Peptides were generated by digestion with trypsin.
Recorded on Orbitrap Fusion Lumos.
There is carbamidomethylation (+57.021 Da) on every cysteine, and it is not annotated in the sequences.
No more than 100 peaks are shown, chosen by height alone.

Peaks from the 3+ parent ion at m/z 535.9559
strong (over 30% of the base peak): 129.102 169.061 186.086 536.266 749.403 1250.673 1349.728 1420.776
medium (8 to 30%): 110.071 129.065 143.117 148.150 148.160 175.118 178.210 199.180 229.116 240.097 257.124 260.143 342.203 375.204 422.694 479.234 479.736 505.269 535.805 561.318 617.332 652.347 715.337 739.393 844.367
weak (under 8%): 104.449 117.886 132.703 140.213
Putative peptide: GQAVELMKPHKPDR
Confidence: very high
Mods: none; Elemental formula: C69H116N22O20S; Calculated monoisotopic mass: 1604.8457 Da; Precursor mass error: +0.1 ppm; Explained intensity: 64%; Observed mass: 1604.846 Da
Annotated peaks: y6 749.403, y12 1420.776, b2 186.086, y10 1250.673, y11 1349.728, b2-NH3 169.061, y1 175.118, b3 257.124, y9²⁺ 561.318, int(VEL) 342.203, int(MK) 260.143, b3-NH3 240.097, y10-NH3²⁺ 617.332, y5 652.347, y6²⁺ 375.204, immonium H 110.071, int(VE) 229.116